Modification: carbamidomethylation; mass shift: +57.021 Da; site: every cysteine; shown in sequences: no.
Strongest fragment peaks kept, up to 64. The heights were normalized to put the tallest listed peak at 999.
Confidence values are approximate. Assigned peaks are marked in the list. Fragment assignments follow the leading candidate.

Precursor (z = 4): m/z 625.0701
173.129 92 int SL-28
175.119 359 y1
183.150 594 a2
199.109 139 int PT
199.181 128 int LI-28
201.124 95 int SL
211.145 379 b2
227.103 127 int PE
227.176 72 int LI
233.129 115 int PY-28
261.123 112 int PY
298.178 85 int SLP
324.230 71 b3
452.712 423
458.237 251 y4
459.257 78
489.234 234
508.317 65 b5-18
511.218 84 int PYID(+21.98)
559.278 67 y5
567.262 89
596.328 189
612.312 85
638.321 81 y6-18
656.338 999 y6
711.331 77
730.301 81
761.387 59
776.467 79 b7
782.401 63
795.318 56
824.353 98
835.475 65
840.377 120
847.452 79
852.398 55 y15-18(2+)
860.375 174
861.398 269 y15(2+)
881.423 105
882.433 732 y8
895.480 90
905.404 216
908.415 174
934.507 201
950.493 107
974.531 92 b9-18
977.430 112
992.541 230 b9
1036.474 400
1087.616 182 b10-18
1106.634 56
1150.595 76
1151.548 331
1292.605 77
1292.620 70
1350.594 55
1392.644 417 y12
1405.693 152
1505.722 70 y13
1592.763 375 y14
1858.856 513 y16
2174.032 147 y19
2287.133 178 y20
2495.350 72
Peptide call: PLITTIHESLPYIDPEPTPADR + a sodium ion in place of a proton (+21.982 Da) (site open) 90%
Species: Sordaria macrospora
Measured neutral mass: 2496.251 Da

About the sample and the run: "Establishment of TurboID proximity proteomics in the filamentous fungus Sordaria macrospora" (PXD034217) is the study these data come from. Origin (species): Sordaria macrospora. Recorded for this sample: material: mycelium; medium: Sordaria Westergaard's medium with 50 nM biotin and 40 mg/L arginine; time: 4 days growth; treatment: biotin boost 10 µM, 30 min; extract: biotin affinity purification (Strep-Tactin). For digestion, trypsin was used. Recorded on Q Exactive HF. Charge deconvolution was applied to those fragments whose charge was readable.